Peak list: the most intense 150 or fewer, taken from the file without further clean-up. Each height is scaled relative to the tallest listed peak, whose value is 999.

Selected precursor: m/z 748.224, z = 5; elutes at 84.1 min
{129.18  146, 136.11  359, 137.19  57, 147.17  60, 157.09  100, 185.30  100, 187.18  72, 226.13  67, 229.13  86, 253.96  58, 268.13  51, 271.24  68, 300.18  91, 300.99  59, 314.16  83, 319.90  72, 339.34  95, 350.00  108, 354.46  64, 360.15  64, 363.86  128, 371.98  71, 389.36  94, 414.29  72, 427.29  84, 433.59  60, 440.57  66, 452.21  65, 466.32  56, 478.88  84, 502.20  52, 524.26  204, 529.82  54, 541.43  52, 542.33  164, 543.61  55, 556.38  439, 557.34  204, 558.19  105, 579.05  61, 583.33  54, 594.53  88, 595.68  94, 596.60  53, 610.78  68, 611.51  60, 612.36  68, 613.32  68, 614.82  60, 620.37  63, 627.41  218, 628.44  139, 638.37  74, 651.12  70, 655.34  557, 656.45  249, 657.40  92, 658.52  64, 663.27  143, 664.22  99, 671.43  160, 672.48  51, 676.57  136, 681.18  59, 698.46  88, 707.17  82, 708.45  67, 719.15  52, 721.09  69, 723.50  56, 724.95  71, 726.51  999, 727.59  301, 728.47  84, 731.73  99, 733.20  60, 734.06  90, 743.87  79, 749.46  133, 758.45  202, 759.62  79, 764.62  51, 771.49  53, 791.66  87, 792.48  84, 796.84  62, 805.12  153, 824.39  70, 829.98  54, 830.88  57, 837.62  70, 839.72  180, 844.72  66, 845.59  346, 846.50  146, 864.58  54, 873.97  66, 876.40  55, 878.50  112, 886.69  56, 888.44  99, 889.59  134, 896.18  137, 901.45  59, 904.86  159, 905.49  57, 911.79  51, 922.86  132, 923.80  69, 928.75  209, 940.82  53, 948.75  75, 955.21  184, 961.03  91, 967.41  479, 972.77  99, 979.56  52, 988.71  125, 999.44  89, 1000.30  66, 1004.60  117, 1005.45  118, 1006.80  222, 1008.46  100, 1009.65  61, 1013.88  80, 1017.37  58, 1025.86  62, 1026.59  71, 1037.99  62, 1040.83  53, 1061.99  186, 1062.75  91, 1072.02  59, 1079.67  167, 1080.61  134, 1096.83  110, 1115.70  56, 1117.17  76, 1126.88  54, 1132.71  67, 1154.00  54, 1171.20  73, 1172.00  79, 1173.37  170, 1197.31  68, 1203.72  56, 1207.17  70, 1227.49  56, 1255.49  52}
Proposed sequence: NRLASIALDGTDVASIKPLLKGPTLLAYSSDPVAAAK (0.99)
Modified residues: none
Elemental formula: C167H282N44O52
Explained intensity: 35%
Bond coverage: 11 of 36
Source protein: Large ribosomal subunit protein uL10 (rplJ, A9W8N6)
Protein's organism: Methylorubrum extorquens
Residues the ladder does not order: N1-S5, L8-K17, P18-L26, P32-A36
Identified fragments: {"129.18": "y1-H2O", "136.11": "imm. Y", "147.17": "y1", "363.86": "b7^2+", "427.29": "a4", "542.33": "b5", "556.38": "y6", "557.34": "y6 isotope", "627.41": "a6", "638.37": "b6-NH3", "655.34": "b6", "656.45": "b6 isotope", "671.43": "y7", "672.48": "y7 isotope", "698.46": "a7", "726.51": "b7", "727.59": "b7 isotope", "758.45": "y8", "759.62": "y8 isotope", "845.59": "y9", "846.50": "y9 isotope", "1006.80": "y20^2+", "1008.46": "y10", "1009.65": "y10 isotope", "1079.67": "y11", "1080.61": "y11 isotope"}

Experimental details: Species: Methylorubrum extorquens PA1. The protease here was trypsin. Acquisition: HCD on Orbitrap Fusion. Expect fragment mass errors of up to 0.5 m/z.